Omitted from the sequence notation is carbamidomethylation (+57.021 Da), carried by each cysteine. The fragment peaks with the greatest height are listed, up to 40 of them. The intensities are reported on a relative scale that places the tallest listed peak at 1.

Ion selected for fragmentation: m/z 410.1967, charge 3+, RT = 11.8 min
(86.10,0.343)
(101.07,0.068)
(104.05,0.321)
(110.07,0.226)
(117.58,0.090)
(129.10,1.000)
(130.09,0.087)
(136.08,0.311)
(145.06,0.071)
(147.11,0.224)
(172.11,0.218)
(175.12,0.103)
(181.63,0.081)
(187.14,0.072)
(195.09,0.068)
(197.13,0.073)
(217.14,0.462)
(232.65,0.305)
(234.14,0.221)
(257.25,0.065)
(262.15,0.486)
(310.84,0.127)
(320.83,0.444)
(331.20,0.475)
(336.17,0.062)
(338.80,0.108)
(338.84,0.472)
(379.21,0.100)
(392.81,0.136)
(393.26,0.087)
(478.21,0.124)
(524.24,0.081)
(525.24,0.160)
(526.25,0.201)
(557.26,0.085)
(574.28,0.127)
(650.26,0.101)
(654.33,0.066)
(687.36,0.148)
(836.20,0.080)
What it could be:
- ALHGISGDDESK - 0.90
Mods: none
Molecular formula: C50H81N15O21
Error: -4.0 ppm
Cleavages seen: 5 of 11
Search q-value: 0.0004
Source protein: Rubrerythrin diiron-binding domain-containing protein (NITMOv2_0701, A0A0K2G951)
Organism: Nitrospira moscoviensis
Measured neutral mass: 1227.568 Da
Peaks accounted for: 86.10: immonium L/I; 110.07: immonium H; 129.10: y1-H2O; 130.09: y1-NH3; 147.11: y1; 234.14: y2; 379.21: b4; 478.21: y4; 650.26: y6

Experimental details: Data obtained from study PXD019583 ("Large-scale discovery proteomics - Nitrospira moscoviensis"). Sampled organism(s): Nitrospira moscoviensis. The sample: run type: fraction series; strain: M-1; genome: NZ_CP011801.1; material: cells; medium: NOB mineral salts medium with nitrite; setting: membrane bioreactor, steady state; extract: soluble protein fraction, high pH reversed-phase fractionated; fraction: high pH fraction 8. Protein cleavage by trypsin. Spectra from Q Exactive.